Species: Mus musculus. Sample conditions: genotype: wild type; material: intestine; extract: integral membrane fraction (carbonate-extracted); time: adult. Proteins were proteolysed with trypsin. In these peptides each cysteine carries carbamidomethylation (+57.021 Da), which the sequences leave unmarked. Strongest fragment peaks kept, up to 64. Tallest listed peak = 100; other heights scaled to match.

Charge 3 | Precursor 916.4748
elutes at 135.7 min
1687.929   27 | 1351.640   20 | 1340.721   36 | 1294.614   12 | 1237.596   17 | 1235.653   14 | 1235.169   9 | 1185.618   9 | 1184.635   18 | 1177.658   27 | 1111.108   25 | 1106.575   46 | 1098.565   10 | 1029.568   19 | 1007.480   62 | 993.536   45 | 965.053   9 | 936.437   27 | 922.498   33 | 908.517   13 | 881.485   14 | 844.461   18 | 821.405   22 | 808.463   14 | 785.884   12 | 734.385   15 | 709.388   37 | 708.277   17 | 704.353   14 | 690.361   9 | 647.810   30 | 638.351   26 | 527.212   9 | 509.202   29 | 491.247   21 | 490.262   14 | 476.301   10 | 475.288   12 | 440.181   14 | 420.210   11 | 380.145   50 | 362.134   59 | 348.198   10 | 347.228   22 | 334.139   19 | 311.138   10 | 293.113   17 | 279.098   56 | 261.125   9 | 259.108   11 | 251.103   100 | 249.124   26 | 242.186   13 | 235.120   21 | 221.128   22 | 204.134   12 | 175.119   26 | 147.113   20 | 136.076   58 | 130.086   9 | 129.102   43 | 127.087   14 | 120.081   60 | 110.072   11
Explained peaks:
110.072	imm. H
120.081	imm. F
129.102	y(1)-H2O
130.086	y(1)-NH3
136.076	imm. Y
147.113	y(1)
221.128	int(TF-CO)
235.120	int(PH)
242.186	y(2)-H2O
249.124	int(TF)
251.103	a(2)
279.098	b(2)
293.113	int(YE)
311.138	int(FY)
347.228	y(3)
362.134	b(3)-H2O
380.145	b(3)
440.181	int(FYE)
475.288	y(4)
476.301	int(LKPH)
509.202	b(4)-H2O
527.212	b(4)
638.351	y(5)
647.810	b(10)++
704.353	b(11)++
709.388	y(6)
785.884	b(12)++
808.463	y(7)
821.405	b(13)++
844.461	y(15)++
908.517	y(16)++
922.498	y(8)
965.053	y(17)++
993.536	y(9)
1029.568	y(18)++
1111.108	y(19)++
1177.658	y(11)
1184.635	y(20)++
1235.169	y(21)++
1294.614	b(10)
1340.721	y(12)
1687.929	y(15)
Call: DYTFYELKPHIYALANVAYQSLK
Estimated probability: 99%
PTMs: none
Formula: C131H191N29O36
Monoisotopic mass: 2746.4007 Da
Mass error: +0.7 ppm
Cleavages seen: 19 of 22
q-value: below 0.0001
From protein: Unconventional myosin-Ia (Myo1a, O88329)
Position in protein: 67-89
Likely also present: EFGFNMVASDMISLDR (2+, m/z 916.42): y(1) 175.119, b(3) 334.139, y(4) 490.262, y(6) 734.385, y(9) 1007.480, y(11) 1237.596, y(12) 1351.640